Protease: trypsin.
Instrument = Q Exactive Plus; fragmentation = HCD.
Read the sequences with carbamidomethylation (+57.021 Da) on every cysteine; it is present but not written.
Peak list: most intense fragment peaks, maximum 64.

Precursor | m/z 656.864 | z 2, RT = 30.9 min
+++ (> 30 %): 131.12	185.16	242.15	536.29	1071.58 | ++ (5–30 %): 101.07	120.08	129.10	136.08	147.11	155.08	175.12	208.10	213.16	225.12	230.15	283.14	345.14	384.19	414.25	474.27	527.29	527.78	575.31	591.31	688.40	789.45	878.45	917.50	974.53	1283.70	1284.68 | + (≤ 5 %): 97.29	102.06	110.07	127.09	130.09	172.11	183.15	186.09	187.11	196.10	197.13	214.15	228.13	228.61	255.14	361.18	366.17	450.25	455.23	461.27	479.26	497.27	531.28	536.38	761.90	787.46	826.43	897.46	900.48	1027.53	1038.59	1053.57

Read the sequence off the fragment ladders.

Precursor m/z 656.864, charge 2+, neutral mass 1311.713 Da.

y ladder, starting at 19.018 for water plus a proton, read from the C-terminus:
y1 175.12: +156.10 = R
y 361.18: +186.06 = a mass that would fit W, or A + D, or E + G
y 474.27: +113.09 = L/I
y 575.31: +101.04 = T
y 688.40: +113.09 = L/I
y 789.45: +101.05 = T
y 917.50: +128.05 = Q
y 974.53: +57.03 = G
y 1071.58: +97.05 = P
Remainder from the last y ion to MH+: 241.14 = a mass that would fit L/I + Q

What the steps support is [241.14]PGQTLTL[186.06]R; they leave the rest open. Leu and Ile weigh the same, so both are written L.

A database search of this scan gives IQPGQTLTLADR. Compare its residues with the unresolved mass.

- IQ: calculated 241.143, observed 241.14
- AD: calculated 186.064, observed 186.06
Calculated mass 1311.715 Da; observed 1311.713 Da.

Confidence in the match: very high, 99%
Ions assigned:
m/z 175.12: y1
m/z 361.18: y3
m/z 474.27: y4
m/z 575.31: y5
m/z 688.40: y6
m/z 789.45: y7
m/z 917.50: y8
m/z 974.53: y9
m/z 1071.58: y10
m/z 536.29: y10++
m/z 242.15: b2
m/z 900.48: y8-NH3
m/z 450.25: y8-H2O++
m/z 1053.57: y10-H2O
m/z 527.29: y10-H2O++
m/z 527.78: y10-NH3++
m/z 591.31: y11-H2O++
m/z 225.12: b2-NH3
m/z 214.15: a2
m/z 127.09: internal-PG-CO
m/z 155.08: internal-PG
m/z 186.09: internal-GQ
m/z 283.14: internal-QPG
m/z 384.19: internal-PGQT
m/z 497.27: internal-PGQTL
m/z 101.07: imm Q